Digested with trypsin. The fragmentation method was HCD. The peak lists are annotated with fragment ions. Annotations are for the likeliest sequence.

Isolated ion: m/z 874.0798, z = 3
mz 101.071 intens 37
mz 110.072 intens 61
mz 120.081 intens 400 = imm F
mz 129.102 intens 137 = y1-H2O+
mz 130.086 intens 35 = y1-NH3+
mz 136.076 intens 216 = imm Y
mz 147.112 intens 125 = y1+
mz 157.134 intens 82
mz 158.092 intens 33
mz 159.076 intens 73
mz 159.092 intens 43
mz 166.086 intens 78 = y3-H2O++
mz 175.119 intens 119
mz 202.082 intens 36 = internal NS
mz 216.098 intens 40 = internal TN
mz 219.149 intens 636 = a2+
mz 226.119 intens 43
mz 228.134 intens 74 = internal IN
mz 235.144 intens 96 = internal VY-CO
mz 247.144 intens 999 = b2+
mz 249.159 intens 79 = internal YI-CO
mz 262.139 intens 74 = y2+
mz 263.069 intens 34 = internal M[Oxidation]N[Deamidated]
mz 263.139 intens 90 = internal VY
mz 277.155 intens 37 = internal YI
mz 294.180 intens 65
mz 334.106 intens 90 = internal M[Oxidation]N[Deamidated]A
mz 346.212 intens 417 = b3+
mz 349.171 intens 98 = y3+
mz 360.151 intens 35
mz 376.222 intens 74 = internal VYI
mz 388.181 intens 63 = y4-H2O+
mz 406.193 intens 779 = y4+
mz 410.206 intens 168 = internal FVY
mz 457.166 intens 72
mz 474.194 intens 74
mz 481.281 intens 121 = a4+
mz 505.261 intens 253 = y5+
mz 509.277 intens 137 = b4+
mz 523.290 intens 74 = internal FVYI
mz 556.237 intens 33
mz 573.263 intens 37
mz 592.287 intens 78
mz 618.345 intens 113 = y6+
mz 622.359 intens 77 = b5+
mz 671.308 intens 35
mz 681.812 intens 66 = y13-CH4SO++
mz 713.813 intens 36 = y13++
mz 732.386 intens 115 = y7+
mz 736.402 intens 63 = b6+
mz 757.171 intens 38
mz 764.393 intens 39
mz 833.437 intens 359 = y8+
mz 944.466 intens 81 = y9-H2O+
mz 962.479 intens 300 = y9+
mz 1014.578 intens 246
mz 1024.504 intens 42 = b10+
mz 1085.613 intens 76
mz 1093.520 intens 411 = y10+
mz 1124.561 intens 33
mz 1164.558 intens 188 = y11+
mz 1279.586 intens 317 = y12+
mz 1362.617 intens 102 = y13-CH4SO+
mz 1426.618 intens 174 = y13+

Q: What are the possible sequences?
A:
#1 VFVYINSGSGAVM[Oxidation]N[Deamidated]AMETNLVGSDK, 0.99